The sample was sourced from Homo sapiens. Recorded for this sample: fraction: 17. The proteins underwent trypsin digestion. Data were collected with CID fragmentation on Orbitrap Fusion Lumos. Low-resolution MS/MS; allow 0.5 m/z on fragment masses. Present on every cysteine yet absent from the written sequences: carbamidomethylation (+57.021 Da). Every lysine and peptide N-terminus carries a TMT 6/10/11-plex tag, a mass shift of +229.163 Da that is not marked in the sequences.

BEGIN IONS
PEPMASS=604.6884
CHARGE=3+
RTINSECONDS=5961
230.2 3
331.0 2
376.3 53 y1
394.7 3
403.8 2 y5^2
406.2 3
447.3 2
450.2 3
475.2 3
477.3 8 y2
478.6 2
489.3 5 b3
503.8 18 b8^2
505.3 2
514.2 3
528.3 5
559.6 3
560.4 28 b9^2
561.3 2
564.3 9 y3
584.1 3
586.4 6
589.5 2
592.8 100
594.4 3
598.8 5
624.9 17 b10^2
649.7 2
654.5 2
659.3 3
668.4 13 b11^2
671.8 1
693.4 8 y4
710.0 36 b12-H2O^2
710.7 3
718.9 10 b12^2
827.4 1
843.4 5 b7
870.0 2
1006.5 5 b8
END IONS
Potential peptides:
1) ATSIAGLYLESTK - 99%
Chemical formula: C76[13C]8H140N16[15N]2O25
Theoretical neutral mass: 1811.0446 Da
Error: -0.7 ppm
Backbone bonds with an ion: 7 of 12
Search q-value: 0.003
Species: Homo sapiens